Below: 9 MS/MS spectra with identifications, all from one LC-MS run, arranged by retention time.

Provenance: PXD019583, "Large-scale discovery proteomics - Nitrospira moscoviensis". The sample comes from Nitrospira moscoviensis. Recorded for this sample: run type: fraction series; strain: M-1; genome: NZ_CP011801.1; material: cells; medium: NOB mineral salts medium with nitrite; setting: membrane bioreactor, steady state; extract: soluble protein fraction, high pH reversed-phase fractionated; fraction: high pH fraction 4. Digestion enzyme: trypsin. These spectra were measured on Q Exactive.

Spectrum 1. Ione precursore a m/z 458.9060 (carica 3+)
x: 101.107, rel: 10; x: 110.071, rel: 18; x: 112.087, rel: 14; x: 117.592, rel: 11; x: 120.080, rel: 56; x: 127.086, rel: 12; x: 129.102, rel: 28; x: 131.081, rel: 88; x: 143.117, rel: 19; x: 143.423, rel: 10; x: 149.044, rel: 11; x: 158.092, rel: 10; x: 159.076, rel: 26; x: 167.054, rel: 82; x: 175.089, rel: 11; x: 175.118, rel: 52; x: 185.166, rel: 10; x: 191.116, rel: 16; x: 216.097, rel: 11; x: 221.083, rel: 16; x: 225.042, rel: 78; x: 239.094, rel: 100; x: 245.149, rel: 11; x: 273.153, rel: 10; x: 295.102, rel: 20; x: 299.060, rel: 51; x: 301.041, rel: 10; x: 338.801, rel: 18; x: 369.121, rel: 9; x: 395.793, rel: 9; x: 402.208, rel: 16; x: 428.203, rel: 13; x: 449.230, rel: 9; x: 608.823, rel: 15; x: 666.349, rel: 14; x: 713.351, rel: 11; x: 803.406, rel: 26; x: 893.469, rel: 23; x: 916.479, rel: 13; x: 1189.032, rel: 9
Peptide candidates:
  SAGSGVIHESFKR - fairly confident
Chemical formula: C59H95N19O19
Error: -6.5 ppm
Explained intensity: 38%
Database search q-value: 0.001
Fragment matches:
m/z 101.107: imm K
m/z 110.071: imm H
m/z 112.087: imm R-NH3
m/z 120.080: imm F
m/z 131.081: a2
m/z 158.092: y1-NH3
m/z 159.076: b2
m/z 175.118: y1
m/z 216.097: b3
m/z 402.208: y6++
m/z 608.823: y11++
m/z 666.349: y5
m/z 803.406: y6
m/z 916.479: y7

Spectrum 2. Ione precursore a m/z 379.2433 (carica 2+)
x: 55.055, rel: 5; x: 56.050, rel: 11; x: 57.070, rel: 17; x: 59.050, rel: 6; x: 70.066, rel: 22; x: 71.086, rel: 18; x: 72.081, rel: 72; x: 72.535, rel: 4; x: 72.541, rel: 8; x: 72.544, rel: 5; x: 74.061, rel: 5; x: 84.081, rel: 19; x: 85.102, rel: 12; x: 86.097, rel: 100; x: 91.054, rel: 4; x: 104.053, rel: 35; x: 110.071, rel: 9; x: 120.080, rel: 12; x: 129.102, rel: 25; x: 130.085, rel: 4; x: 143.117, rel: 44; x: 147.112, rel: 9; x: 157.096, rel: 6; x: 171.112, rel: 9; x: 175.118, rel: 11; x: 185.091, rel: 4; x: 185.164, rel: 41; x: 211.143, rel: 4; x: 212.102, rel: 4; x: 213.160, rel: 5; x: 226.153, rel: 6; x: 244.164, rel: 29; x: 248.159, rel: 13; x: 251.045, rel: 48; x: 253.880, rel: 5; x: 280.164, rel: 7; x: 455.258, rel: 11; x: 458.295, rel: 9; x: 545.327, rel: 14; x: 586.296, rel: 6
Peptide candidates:
  VISPLTK - fairly confident
Chemical formula: C35H64N8O10
Error: -3.3 ppm
Explained intensity: 52%
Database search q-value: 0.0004
Fragment matches:
m/z 70.066: imm P
m/z 72.081: imm V
m/z 74.061: imm T
m/z 84.081: imm K-NH3
m/z 86.097: imm L/I
m/z 129.102: y1-H2O
m/z 130.085: y1-NH3
m/z 147.112: y1
m/z 157.096: SP-CO internal
m/z 185.091: SP internal
m/z 185.164: a2
m/z 211.143: PL internal
m/z 213.160: b2
m/z 248.159: y2
m/z 458.295: y4
m/z 545.327: y5

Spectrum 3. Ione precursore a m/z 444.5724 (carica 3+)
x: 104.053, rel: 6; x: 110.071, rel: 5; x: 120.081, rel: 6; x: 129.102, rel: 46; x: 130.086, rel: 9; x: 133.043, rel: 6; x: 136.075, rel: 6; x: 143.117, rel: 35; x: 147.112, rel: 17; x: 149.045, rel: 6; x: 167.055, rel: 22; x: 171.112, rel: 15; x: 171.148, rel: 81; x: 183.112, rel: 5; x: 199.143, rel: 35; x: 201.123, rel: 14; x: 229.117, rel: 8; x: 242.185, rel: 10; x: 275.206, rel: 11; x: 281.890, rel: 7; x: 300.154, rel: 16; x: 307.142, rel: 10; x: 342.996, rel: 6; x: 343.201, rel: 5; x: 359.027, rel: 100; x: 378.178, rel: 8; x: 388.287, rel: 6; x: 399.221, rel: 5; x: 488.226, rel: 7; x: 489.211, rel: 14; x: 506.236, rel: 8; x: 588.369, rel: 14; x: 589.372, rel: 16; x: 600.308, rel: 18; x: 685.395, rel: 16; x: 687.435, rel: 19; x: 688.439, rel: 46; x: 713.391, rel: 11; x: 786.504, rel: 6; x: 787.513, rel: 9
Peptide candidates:
  TDRLNLLQAC[Carbamidomethyl]K - fairly confident
Chemical formula: C55H98N18O18S
Error: -5.5 ppm
Explained intensity: 25%
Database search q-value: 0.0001
Fragment matches:
m/z 129.102: y1-H2O
m/z 130.086: y1-NH3
m/z 133.043: imm C(cam)
m/z 147.112: y1
m/z 307.142: y2
m/z 378.178: y3
m/z 488.226: y4-H2O
m/z 489.211: y4-NH3
m/z 506.236: y4
m/z 600.308: b5
m/z 685.395: a6
m/z 713.391: b6

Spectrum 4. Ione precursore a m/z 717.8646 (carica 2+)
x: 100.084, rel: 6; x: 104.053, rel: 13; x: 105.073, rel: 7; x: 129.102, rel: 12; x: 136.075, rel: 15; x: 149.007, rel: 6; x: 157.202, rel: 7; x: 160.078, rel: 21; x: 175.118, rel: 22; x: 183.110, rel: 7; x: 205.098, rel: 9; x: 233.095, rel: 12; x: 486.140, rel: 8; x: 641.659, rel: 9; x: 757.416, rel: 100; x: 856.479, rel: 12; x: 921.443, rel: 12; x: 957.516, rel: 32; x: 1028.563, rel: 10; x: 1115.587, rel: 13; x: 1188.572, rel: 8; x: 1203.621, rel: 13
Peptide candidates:
  MTSSATVPVSLGER - fairly confident
Chemical formula: C59H103N17O22S
Error: -2.6 ppm
Explained intensity: 63%
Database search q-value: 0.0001
Fragment matches:
m/z 104.053: imm M
m/z 175.118: y1
m/z 205.098: a2
m/z 233.095: b2
m/z 757.416: y7
m/z 856.479: y8
m/z 957.516: y9
m/z 1028.563: y10
m/z 1115.587: y11

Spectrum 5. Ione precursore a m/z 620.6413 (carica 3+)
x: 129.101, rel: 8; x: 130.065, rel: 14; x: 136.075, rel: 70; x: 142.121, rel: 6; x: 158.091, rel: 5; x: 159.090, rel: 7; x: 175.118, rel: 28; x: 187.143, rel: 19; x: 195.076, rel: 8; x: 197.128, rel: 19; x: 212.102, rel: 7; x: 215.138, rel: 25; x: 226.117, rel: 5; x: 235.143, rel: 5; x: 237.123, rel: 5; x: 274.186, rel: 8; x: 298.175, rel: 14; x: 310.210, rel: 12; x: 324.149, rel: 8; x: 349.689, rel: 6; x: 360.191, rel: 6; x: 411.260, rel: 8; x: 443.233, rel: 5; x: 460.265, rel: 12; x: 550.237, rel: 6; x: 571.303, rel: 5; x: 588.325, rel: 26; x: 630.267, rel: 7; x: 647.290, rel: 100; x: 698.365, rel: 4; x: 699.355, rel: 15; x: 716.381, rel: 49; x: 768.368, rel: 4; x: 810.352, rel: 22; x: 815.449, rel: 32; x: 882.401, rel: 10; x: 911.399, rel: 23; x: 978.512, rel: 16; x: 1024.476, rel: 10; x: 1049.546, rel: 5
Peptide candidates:
  NPGNKANDAYVQQWVR - confident
Chemical formula: C81H122N26O25
Error: -2.9 ppm
Explained intensity: 46%
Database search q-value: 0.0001
Fragment matches:
m/z 136.075: imm Y
m/z 158.091: y1-NH3
m/z 159.090: imm W
m/z 175.118: y1
m/z 195.076: b2-NH3
m/z 212.102: b2
m/z 274.186: y2
m/z 460.265: y3
m/z 588.325: y4
m/z 699.355: y5-NH3
m/z 716.381: y5
m/z 815.449: y6
m/z 882.401: b9
m/z 978.512: y7
m/z 1049.546: y8
Probable co-eluting peptide: LTLTYPASC[Carbamidomethyl]GR, charge 2, m/z 619.81; its peaks: b2 215.138, y5 550.237, y6 647.290, y7 810.352, y8 911.399

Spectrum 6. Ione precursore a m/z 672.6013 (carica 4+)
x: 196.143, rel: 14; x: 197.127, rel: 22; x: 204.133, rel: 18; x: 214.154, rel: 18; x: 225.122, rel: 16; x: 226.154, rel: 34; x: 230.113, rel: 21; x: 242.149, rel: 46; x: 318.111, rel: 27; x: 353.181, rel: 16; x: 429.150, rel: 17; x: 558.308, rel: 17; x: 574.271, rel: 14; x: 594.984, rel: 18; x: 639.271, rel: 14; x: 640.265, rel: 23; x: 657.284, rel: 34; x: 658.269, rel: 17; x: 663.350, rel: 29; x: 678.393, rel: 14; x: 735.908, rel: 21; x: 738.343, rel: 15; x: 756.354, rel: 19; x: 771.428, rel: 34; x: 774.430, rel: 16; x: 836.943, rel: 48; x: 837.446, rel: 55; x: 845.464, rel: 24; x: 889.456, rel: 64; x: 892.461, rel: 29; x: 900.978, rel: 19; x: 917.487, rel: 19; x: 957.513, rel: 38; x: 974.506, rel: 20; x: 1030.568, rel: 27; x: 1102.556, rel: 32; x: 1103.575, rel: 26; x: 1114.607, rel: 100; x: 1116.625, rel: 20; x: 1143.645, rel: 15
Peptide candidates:
  QSETQTVLQMADLKPKPATEESKK - fairly confident
Chemical formula: C114H195N31O41S
Error: -3.2 ppm
Explained intensity: 61%
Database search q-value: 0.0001
Fragment matches:
m/z 214.154: LQ-CO internal
m/z 226.154: KP internal
m/z 230.113: TQ internal
m/z 242.149: LQ internal
m/z 318.111: MAD internal
m/z 558.308: y15+++
m/z 657.284: b6-H2O
m/z 658.269: b6-NH3
m/z 678.393: y12++
m/z 735.908: y13++
m/z 756.354: b7-H2O
m/z 771.428: y14++
m/z 836.943: y15++
m/z 837.446: y15++ isotope
m/z 889.456: y8
m/z 892.461: y16-NH3++
m/z 900.978: y16++
m/z 957.513: y17++
m/z 1114.607: y10

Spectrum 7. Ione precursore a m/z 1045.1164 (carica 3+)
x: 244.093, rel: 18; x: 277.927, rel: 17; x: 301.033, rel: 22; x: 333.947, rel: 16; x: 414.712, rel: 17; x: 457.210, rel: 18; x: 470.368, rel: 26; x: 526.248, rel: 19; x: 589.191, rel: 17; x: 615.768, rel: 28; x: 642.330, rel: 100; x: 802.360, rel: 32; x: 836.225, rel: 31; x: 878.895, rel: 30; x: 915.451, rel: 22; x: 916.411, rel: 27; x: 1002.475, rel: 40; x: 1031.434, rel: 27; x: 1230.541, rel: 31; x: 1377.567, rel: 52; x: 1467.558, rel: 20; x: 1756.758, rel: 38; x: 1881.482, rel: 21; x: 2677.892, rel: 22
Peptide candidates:
  RNADGSESVDQAM[Oxidation]PGENGNWSLC[Carbamidomethyl]PQNAGR - fairly confident
Chemical formula: C124H193N43O49S2
Error: -3.2 ppm
Explained intensity: 67%
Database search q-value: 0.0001
Fragment matches:
m/z 244.093: DQ internal
m/z 457.210: b4
m/z 615.768: b12++
m/z 642.330: y6
m/z 802.360: y7
m/z 878.895: y16++
m/z 915.451: y8
m/z 916.411: b9
m/z 1002.475: y9
m/z 1031.434: b10
m/z 1230.541: b12
m/z 1377.567: b13
m/z 1756.758: y16

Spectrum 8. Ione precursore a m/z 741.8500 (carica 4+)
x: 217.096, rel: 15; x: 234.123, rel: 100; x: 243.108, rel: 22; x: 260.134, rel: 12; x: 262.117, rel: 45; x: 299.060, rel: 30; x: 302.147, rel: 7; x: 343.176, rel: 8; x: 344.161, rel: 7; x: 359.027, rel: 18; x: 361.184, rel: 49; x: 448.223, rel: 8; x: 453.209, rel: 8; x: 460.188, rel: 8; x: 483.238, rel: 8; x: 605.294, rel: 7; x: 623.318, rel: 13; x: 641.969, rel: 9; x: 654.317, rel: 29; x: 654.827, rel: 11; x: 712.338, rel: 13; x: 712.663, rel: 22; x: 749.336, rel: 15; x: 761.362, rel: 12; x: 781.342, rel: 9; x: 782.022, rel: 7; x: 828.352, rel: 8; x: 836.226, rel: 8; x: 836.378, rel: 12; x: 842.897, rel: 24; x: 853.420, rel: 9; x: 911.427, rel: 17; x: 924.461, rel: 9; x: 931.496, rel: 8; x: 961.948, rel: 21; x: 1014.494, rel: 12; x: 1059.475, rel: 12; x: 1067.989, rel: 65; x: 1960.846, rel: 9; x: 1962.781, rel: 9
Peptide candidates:
  NFVVGANQPDTHYVDANLDRDFSVDR - fairly confident
Chemical formula: C128H190N38O44
Error: -3.0 ppm
Explained intensity: 59%
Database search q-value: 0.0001
Fragment matches:
m/z 234.123: a2
m/z 243.108: NQ internal
m/z 262.117: b2
m/z 343.176: b3-H2O
m/z 344.161: b3-NH3
m/z 361.184: b3
m/z 623.318: y5
m/z 654.317: y11++
m/z 761.362: y13++
m/z 842.897: y14++
m/z 911.427: y15++
m/z 961.948: y16++
m/z 1059.475: y18-NH3++
m/z 1067.989: y18++

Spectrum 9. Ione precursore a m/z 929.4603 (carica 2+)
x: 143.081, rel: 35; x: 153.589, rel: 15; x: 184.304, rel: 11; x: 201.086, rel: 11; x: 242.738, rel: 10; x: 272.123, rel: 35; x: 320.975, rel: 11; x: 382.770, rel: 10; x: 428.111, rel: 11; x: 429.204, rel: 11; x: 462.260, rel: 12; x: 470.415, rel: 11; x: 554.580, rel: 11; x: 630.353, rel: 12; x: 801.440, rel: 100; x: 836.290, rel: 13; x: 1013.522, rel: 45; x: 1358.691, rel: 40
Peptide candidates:
  AAELDPTFPDPLESISR - fairly confident
Chemical formula: C82H128N20O29
Error: -5.1 ppm
Explained intensity: 69%
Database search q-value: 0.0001
Fragment matches:
m/z 143.081: b2
m/z 201.086: AE internal
m/z 272.123: b3
m/z 462.260: y4
m/z 801.440: y7
m/z 1013.522: y9
m/z 1358.691: y12